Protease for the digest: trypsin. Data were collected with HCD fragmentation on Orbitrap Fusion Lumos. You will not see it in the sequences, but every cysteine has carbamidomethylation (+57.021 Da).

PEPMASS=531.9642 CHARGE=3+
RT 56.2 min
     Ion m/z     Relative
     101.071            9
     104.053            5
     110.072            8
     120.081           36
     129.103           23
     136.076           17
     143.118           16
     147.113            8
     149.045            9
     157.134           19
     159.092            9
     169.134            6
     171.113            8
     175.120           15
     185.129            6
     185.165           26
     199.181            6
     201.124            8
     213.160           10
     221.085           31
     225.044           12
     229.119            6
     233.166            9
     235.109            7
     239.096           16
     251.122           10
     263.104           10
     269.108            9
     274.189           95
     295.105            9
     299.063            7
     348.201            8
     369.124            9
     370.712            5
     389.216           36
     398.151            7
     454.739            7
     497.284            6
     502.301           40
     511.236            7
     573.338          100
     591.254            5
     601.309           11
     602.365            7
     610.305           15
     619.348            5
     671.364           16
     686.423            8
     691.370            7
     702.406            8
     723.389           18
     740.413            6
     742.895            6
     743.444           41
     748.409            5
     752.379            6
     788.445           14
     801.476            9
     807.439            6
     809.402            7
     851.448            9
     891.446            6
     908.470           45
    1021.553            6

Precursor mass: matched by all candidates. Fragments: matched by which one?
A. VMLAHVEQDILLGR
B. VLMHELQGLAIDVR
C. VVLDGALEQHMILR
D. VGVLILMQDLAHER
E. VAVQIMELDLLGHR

The answer is B, VLMHELQGLAIDVR. Match counts for b and y ions: 4 for A, 15 for B, 1 for C, 1 for D and 2 for E.

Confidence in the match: very high
Explained peaks: 101.071 (Q immonium) | 104.053 (M immonium) | 110.072 (H immonium) | 143.118 (internal-GL-CO) | 157.134 (internal-LA-CO) | 171.113 (internal-GL) | 175.120 (y1) | 185.129 (internal-LA) | 185.165 (a2) | 201.124 (internal-ID-CO) | 213.160 (b2) | 229.119 (internal-ID) | 269.108 (internal-MH) | 274.189 (y2) | 389.216 (y3) | 398.151 (internal-MHE) | 454.739 (b8++) | 502.301 (y4) | 511.236 (internal-LMHE) | 573.338 (y5) | 610.305 (b5) | 686.423 (y6) | 691.370 (y12++) | 723.389 (b6) | 743.444 (y7) | 851.448 (b7) | 891.446 (b8-NH3) | 908.470 (b8) | 1021.553 (b9)